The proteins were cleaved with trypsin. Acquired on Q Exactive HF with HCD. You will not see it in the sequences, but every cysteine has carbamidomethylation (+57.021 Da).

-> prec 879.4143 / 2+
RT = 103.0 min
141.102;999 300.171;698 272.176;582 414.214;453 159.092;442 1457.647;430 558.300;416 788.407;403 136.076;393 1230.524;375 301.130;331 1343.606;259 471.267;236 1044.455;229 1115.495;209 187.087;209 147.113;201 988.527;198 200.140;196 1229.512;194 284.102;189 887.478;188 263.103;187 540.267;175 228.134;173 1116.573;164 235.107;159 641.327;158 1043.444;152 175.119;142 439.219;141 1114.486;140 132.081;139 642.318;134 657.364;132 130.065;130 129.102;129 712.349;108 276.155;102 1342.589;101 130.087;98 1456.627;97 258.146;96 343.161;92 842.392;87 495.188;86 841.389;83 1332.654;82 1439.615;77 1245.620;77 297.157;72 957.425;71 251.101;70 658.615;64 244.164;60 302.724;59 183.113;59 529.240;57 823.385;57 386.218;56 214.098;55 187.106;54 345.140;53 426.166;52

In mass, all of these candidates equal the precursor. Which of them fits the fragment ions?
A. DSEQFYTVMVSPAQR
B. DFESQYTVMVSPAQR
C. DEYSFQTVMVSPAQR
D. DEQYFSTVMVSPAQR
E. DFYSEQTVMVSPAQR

E; DFYSEQTVMVSPAQR. Matched b and y ion counts: 7 for A, 8 for B, 8 for C, 7 for D and 12 for E.

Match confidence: very high
Peaks accounted for: {"y5": 558.300, "y7": 788.407, "immonium Y": 136.076, "y4": 471.267, "y9": 988.527, "y8": 887.478, "b2": 263.103, "y10": 1116.573, "a2": 235.107, "y1": 175.119, "y6": 657.364, "b4-H2O": 495.188, "y12": 1332.654, "y11": 1245.620, "int(PAQ)": 297.157, "int(SEQ)": 345.140, "b3": 426.166}
Probable second peptide in the scan: IWNLDASDEATTYEK (2+), giving y1 147.113, y2 276.155, b2 300.171, b3 414.214, y3 439.219, y4 540.267, y6 712.349, y7 841.389, y10 1114.486, b10 1115.495, y11 1229.512